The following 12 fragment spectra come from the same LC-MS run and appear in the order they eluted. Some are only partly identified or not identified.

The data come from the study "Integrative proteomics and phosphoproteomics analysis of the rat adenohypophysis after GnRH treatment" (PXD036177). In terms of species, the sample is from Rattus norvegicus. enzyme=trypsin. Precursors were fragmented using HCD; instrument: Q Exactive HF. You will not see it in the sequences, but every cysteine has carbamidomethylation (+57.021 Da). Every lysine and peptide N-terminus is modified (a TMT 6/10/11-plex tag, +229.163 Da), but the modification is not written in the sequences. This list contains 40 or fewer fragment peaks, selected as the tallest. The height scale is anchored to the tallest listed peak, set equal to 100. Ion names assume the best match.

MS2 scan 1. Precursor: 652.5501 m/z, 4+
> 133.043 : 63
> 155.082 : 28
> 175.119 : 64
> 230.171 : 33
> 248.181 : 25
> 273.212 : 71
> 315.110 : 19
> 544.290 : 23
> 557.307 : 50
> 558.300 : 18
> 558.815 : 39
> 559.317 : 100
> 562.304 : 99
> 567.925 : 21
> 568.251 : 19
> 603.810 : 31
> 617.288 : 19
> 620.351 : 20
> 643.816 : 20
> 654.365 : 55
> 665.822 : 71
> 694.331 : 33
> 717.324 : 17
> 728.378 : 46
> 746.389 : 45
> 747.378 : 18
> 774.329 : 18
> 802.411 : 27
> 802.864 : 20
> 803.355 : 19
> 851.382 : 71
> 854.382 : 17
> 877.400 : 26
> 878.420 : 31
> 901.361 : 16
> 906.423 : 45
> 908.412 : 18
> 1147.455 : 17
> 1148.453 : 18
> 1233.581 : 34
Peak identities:
| m/z | ion |
|---|---|
| 133.043 | imm. C(cam) |
| 155.082 | internal PG |
| 175.119 | y1 |
| 230.171 | intact tag |
| 273.212 | a1 |
| 315.110 | internal CPG |
| 544.290 | b4-H2O |
| 557.307 | y5 |
| 562.304 | b4 |
| 567.925 | y17³⁺ |
| 617.288 | y12²⁺ |
| 665.822 | y13²⁺ |
| 694.331 | y14²⁺ |
| 728.378 | b6-H2O |
| 746.389 | b6 |
| 802.864 | y16²⁺ |
| 851.382 | y17²⁺ |
| 878.420 | a7 |
| 906.423 | b7 |
| 908.412 | y8-NH3 |
| 1233.581 | y12 |
Suggested sequence: ASSSPSCPGCGPPGPGAHCPSTPR
Conf.: 90%
Other candidates: n/a
Modified residues: only the fixed ones; Molecular formula: C103[13C]4H168N33[15N]O36S3; Protein match: 5'-nucleotidase domain-containing protein 2 (Nt5dc2, Q6Q0N3)

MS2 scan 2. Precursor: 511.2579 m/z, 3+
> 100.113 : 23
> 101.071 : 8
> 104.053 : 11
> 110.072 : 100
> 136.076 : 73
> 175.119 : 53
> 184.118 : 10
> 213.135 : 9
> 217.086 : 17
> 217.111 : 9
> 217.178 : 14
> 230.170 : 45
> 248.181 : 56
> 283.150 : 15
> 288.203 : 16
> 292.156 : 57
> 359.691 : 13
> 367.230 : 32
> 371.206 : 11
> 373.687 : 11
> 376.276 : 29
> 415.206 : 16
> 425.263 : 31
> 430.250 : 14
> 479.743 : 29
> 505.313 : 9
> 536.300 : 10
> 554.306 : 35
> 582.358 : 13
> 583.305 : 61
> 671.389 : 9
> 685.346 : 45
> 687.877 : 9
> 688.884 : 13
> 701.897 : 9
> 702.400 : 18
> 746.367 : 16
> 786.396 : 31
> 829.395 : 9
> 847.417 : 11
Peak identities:
| m/z | ion |
|---|---|
| 104.053 | imm. M |
| 110.072 | imm. H |
| 136.076 | imm. Y |
| 175.119 | y1 |
| 184.118 | b1²⁺ |
| 213.135 | y3²⁺ |
| 230.170 | intact tag |
| 283.150 | b3-H2O²⁺ |
| 288.203 | y2 |
| 292.156 | b3²⁺ |
| 367.230 | b1 |
| 373.687 | b4²⁺ |
| 415.206 | b5-H2O²⁺ |
| 425.263 | y3 |
| 536.300 | y4-H2O |
| 554.306 | y4 |
| 583.305 | b3 |
| 685.346 | y5 |
| 746.367 | b4 |
| 786.396 | y6 |
| 847.417 | b5 |
Suggested sequence: HTN[Deamidated]YTMEHLR
Conf.: 70%
Other candidates: HTN[Deamidated]YTMEHIR (confidence 30%)
The I/L forms fit the peaks equally well.

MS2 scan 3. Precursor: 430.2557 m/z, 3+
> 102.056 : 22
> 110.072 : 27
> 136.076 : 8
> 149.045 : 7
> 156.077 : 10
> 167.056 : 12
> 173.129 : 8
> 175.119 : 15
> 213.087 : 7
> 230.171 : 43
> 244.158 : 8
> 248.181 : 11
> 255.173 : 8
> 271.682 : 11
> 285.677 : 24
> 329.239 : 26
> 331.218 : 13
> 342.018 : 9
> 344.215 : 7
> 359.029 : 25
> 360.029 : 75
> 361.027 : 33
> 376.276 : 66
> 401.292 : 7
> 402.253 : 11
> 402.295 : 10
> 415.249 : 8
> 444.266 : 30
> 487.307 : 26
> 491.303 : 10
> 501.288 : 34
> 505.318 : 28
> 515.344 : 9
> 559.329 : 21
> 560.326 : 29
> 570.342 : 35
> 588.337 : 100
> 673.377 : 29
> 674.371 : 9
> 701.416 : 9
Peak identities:
| m/z | ion |
|---|---|
| 175.119 | y1 |
| 230.171 | intact tag |
| 285.677 | y5²⁺ |
| 329.239 | b1 |
| 570.342 | b4 |
Suggested sequence: VSPGFGPQLR picked at isotope +2
Conf.: 50%
Other candidates: ATLPDADK (confidence 10%); something else (confidence 40%)
More than one sequence is compatible with the scan.

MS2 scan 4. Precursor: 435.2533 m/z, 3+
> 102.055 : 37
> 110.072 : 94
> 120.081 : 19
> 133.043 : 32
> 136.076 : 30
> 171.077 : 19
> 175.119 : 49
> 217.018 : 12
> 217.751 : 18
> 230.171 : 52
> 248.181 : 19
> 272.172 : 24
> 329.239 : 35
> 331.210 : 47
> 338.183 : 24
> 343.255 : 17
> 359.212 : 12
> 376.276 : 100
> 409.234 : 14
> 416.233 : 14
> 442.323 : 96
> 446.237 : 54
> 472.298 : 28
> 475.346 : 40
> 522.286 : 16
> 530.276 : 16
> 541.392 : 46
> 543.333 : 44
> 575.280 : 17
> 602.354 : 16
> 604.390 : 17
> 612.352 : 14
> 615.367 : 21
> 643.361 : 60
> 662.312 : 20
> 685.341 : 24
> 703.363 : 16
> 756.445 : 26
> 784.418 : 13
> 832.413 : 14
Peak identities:
| m/z | ion |
|---|---|
| 102.055 | imm. E |
| 175.119 | y1 |
| 230.171 | intact tag |
| 329.239 | b1 |
| 331.210 | y3 |
| 442.323 | b2 |
| 446.237 | y4 |
| 541.392 | b3 |
| 575.280 | y5 |
| 662.312 | y6 |
Suggested sequence: VIVTSEN[Deamidated]GVR
Conf.: 99%
Other candidates: n/a
Modified residues: deamidation on N7; Molecular formula: C53[13C]4H99N14[15N]O19; Protein match: Tubulin tyrosine ligase like 12 (Ttll12, D4A1Q9)

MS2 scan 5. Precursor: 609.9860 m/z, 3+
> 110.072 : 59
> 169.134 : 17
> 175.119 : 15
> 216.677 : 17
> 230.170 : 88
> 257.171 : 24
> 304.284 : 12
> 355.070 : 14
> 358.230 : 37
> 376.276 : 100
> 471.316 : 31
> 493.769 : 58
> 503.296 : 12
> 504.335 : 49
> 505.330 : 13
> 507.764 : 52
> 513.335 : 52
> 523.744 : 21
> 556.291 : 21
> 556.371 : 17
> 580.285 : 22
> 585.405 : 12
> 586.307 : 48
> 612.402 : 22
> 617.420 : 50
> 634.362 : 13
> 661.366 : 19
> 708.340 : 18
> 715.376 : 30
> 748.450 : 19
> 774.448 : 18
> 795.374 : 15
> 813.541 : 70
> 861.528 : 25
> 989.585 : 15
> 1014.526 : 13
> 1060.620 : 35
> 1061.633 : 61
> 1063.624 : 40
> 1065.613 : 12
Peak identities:
| m/z | ion |
|---|---|
| 175.119 | y1 |
| 230.170 | intact tag |
| 507.764 | y10-NH3²⁺ |
| 586.307 | b4 |
| 661.366 | y6 |
| 774.448 | y7 |
| 1014.526 | y10-NH3 |
Suggested sequence: GPSDPNN[Deamidated]AALQSSLAR
Conf.: 40%
Other candidates: GPSDPN[Deamidated]NAALQSSLAR (confidence 15%); something else (confidence 45%)

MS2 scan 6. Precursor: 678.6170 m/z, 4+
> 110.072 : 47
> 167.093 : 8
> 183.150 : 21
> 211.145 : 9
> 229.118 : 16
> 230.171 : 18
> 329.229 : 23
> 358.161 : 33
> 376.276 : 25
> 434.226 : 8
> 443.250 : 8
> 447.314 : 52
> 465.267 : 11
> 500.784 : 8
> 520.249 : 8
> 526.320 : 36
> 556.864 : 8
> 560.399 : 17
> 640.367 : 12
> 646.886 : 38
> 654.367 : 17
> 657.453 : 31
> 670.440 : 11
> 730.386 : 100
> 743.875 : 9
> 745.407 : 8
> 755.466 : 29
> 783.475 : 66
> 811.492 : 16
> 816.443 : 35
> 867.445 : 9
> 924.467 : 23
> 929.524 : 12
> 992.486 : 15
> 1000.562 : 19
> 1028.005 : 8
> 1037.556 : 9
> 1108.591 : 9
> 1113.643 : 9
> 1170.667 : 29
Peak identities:
| m/z | ion |
|---|---|
| 110.072 | imm. H |
| 230.171 | intact tag |
| 329.229 | y4²⁺ |
| 376.276 | y1 |
| 447.314 | y2 |
| 526.320 | b3 |
| 560.399 | y3 |
| 657.453 | y4 |
| 743.875 | b13²⁺ |
| 992.486 | b18²⁺ |
| 1028.005 | b19²⁺ |
Suggested sequence: PAQPPSAGETPHSPGVEDAPIAK
Conf.: 90%
Other candidates: n/a
Modified residues: only the fixed ones; Molecular formula: C114[13C]8H193N29[15N]2O38; Protein match: LIM domain and actin-binding protein 1 (Lima1, F1LR10)

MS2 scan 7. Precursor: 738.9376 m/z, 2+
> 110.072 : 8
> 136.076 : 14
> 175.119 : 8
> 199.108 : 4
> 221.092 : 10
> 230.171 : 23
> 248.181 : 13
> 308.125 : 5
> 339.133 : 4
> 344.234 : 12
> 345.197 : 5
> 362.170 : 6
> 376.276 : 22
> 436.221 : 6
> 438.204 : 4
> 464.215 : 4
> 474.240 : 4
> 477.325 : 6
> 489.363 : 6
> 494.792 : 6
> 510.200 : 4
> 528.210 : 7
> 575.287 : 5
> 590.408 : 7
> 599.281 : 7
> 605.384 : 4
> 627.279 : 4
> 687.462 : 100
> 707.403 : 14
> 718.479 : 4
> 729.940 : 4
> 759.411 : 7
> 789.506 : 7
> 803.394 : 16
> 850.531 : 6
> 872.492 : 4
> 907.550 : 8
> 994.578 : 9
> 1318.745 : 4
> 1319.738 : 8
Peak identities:
| m/z | ion |
|---|---|
| 230.171 | intact tag |
| 345.197 | b1 |
| 376.276 | y1 |
| 474.240 | b2 |
| 477.325 | y2 |
| 575.287 | b3 |
| 605.384 | y3 |
| 729.940 | precursor-H2O²⁺ |
| 759.411 | b5 |
| 789.506 | y5 |
| 872.492 | b6 |
Suggested sequence: DETIALQTK
Conf.: 99%
Other candidates: n/a
Modified residues: only the fixed ones; Molecular formula: C59[13C]8H115N13[15N]2O21; Protein match: Secretogranin-3 (Scg3, P47868)

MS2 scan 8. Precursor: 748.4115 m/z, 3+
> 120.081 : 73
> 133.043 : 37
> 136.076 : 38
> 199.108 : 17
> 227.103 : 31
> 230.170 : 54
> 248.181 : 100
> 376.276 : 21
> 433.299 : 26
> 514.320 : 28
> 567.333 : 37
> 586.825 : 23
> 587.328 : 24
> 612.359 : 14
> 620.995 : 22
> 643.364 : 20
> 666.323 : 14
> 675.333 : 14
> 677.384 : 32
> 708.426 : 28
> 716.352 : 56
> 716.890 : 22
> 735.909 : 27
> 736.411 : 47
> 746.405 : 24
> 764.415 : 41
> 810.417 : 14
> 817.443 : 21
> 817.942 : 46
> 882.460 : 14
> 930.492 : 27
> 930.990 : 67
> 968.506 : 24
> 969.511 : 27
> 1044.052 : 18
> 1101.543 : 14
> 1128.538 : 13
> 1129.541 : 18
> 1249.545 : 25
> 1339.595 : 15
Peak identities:
| m/z | ion |
|---|---|
| 136.076 | imm. Y |
| 230.170 | intact tag |
| 567.333 | b7²⁺ |
| 810.417 | y7 |
Suggested sequence: KGSSISDLADSVAYQSR picked at isotope +1
Conf.: 60%
Other candidates: something else (confidence 40%)

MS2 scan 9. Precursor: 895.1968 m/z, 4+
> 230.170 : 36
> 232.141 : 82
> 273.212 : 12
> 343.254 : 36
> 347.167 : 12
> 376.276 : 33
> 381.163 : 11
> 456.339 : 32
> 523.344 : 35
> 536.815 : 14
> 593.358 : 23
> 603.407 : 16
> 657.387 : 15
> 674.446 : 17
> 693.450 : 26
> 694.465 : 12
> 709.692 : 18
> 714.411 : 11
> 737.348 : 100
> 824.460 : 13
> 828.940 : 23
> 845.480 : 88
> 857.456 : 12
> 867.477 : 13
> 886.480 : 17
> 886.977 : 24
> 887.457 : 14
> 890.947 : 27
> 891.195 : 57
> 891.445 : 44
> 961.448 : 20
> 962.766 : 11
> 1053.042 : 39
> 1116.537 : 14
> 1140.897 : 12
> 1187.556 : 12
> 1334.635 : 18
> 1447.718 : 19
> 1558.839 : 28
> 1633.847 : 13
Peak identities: none made
Suggested sequence: none found

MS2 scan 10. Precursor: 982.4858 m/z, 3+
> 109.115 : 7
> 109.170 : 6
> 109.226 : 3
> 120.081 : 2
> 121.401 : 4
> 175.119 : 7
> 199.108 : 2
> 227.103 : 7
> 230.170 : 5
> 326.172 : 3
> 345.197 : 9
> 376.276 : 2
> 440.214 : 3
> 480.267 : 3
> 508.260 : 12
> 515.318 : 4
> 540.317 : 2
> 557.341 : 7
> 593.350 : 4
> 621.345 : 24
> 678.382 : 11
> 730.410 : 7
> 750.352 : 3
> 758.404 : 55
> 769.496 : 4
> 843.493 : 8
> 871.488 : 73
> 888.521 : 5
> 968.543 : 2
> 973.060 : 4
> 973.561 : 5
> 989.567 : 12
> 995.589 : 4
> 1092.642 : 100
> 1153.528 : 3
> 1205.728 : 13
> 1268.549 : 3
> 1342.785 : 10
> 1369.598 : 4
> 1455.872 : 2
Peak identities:
| m/z | ion |
|---|---|
| 120.081 | imm. F |
| 175.119 | y1 |
| 230.170 | intact tag |
| 515.318 | b2 |
| 678.382 | b3 |
| 750.352 | y6 |
| 888.521 | b5 |
| 989.567 | b6 |
| 1153.528 | y10 |
| 1268.549 | y11 |
| 1369.598 | y12 |
Suggested sequence: WVYPLTPEVNFTDSSTQSYTHSR picked at isotope +1
Conf.: 90%
Other candidates: n/a
Modified residues: only the fixed ones; Molecular formula: C130[13C]4H195N32[15N]O42; Protein match: Translation initiation factor eIF2B subunit epsilon (Eif2b5, Q64350)

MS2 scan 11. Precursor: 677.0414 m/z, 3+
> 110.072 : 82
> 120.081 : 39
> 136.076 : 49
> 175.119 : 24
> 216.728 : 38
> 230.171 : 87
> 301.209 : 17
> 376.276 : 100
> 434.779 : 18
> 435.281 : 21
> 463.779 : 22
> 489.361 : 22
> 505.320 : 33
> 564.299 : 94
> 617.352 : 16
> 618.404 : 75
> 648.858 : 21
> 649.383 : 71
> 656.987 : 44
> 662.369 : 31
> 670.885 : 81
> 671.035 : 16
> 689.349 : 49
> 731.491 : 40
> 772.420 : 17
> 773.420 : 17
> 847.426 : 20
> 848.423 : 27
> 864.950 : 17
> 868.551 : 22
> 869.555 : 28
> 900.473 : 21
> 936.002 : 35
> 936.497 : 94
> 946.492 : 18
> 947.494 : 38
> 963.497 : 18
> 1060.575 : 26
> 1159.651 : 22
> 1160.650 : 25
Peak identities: none made
Suggested sequence: not identified

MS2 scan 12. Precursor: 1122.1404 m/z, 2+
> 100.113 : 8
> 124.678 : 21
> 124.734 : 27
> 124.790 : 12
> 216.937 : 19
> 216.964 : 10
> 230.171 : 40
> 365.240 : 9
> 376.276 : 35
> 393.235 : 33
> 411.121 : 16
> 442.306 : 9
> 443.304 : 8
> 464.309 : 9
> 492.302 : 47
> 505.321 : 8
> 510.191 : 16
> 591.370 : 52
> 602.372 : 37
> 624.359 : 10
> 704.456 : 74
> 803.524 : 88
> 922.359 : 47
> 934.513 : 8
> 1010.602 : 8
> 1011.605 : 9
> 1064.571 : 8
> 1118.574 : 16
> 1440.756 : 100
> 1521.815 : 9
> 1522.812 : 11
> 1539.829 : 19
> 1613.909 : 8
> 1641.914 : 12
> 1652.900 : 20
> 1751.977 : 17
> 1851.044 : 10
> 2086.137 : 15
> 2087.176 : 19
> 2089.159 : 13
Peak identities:
| m/z | ion |
|---|---|
| 230.171 | intact tag |
| 365.240 | a1 |
| 376.276 | y1 |
| 393.235 | b1 |
| 464.309 | a2 |
| 492.302 | b2 |
| 505.321 | y2 |
| 591.370 | b3 |
| 602.372 | y3 |
| 704.456 | b4 |
| 803.524 | b5 |
| 1440.756 | y11 |
| 1521.815 | y12-H2O |
| 1522.812 | y12-NH3 |
| 1539.829 | y12 |
| 1613.909 | a13 |
| 1641.914 | b13 |
| 1652.900 | y13 |
| 1751.977 | y14 |
| 1851.044 | y15 |
Suggested sequence: YVVLVPSELYAGVPEK + a sodium ion in place of a proton (+21.982 Da) (site open)
Conf.: 90%
Other candidates: n/a